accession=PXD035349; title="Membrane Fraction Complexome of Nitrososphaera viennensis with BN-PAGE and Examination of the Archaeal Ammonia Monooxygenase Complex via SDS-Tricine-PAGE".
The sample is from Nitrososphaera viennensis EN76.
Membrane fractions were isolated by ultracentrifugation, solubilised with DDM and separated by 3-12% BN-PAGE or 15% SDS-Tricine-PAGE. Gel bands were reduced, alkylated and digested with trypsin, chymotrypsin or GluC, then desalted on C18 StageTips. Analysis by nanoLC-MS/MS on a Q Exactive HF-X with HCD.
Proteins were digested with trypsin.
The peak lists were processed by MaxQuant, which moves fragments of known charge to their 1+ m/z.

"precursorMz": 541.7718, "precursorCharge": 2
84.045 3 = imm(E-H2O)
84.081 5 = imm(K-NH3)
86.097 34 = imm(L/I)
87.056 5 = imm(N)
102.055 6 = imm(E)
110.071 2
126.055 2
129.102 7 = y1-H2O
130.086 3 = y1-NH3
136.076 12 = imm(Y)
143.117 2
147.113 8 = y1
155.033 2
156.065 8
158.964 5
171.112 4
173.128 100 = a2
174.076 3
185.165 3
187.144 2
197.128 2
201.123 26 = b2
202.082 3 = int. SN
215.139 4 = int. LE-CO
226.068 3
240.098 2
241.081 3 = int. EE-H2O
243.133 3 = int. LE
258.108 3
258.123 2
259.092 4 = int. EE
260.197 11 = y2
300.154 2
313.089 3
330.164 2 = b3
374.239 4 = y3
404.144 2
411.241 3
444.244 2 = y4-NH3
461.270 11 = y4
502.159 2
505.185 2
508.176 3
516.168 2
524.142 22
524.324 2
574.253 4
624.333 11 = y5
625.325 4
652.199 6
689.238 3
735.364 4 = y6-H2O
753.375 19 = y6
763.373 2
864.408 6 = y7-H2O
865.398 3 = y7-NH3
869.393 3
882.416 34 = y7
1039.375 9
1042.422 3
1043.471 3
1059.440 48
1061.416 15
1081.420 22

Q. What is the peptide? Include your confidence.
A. SLEEYSNLK
Certainty: near certain, 99%

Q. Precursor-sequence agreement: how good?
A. Calculated m/z 541.7719 implies an error of -0.1 ppm.

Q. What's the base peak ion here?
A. The ion at m/z 173.128 is a2, corresponding to the first 2 residues (SL), charge 1+, minus CO.

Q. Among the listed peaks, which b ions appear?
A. b2 and b3.

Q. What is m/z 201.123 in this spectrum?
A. m/z 201.123 is identified as b2, representing the first 2 residues (SL), charge 1+.